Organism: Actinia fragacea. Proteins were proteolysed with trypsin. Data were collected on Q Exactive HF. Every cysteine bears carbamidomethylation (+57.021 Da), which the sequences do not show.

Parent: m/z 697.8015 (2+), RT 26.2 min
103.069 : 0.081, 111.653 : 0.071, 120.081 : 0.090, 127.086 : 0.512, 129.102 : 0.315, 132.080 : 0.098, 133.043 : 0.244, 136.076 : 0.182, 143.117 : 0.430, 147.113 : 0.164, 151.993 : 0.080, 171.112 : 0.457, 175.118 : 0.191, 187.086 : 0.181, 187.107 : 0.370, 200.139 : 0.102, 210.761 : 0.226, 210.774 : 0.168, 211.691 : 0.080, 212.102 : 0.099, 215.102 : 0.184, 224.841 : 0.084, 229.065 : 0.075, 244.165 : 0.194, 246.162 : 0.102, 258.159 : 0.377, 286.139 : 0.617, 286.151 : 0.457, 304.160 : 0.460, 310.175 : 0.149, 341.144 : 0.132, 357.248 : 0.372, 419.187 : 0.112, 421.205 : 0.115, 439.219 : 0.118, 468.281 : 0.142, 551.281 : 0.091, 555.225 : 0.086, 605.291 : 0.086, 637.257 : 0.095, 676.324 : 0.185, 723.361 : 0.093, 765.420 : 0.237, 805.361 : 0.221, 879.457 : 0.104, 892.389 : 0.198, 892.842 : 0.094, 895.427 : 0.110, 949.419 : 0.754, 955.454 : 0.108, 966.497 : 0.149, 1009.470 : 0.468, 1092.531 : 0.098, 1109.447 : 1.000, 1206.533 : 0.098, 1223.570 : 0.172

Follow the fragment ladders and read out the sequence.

The precursor sits at m/z 697.8015 with charge 2+, so the neutral mass is 1393.588 Da.

y ladder, read from the C-terminal end, beginning with water plus a proton (19.018):
y1 175.118: +156.100 = R
y2 304.160: +129.042 = E
y3 419.187: +115.027 = D
y5 605.291: +186.104 = a gap, perhaps S + V
y6 676.324: +71.033 = A
y7 805.361: +129.037 = E
y8 892.389: +87.028 = S
y9 949.419: +57.030 = G
y10 1109.447: +160.028 = C(+57.02)
From the final y ion to the whole peptide (MH+): 285.15 = a gap, perhaps E + R, or V + W

From these steps alone: [gap 285.15]CGSEA[gap 186.104]DER.

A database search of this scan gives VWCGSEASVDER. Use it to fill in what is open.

VW weighs 285.148, for the gap of 285.15.
SV weighs 186.100, for the gap of 186.104.
Calculated mass 1393.593 Da; observed 1393.588 Da.

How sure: near certain, 99%
Fragment assignments:
ion	m/z
y10	1109.447
y9	949.419
y2	304.160
b2	286.151
a2	258.159
Imm-C(cam)	133.043
y7	805.361
y8	892.389
y1	175.118
y6	676.324
y3	419.187
y5	605.291
y10^2+	555.225